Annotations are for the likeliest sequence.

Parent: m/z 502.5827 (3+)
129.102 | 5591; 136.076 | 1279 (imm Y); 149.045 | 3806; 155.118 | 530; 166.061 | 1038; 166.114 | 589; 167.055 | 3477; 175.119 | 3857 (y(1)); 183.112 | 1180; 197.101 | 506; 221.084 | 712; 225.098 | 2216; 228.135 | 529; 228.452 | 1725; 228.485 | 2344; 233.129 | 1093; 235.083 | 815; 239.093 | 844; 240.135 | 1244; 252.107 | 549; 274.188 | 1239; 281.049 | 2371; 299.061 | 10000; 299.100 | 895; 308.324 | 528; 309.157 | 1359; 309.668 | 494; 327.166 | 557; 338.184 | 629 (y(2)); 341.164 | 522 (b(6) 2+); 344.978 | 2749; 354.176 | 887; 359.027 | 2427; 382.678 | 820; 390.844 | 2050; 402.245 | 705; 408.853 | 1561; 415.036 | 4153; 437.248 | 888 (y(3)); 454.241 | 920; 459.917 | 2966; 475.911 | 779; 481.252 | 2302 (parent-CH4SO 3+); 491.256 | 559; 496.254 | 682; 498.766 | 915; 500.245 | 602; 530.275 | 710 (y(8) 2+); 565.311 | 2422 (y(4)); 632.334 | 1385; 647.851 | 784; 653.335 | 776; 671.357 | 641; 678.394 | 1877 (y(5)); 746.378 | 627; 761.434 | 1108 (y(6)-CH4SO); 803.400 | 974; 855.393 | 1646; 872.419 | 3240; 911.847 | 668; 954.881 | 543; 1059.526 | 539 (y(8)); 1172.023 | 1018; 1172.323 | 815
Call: M[+15.9949]GNKPHM[+15.9949]IQVYR (fairly high)
Elemental formula: C64H104N20O18S2
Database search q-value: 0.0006
From protein: Endoplasmic reticulum transmembrane helix translocase (ATP13A1, Q9HD20)
Location: 294-305
Protein's organism: Homo sapiens
Order not shown by the fragments: M1-K4, P5-H6

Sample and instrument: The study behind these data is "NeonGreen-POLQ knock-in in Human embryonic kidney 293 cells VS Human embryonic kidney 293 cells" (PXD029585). Biological source: Homo sapiens. Digestion: trypsin. Tandem mass spectra were obtained on Orbitrap Exploris 480 by means of HCD fragmentation.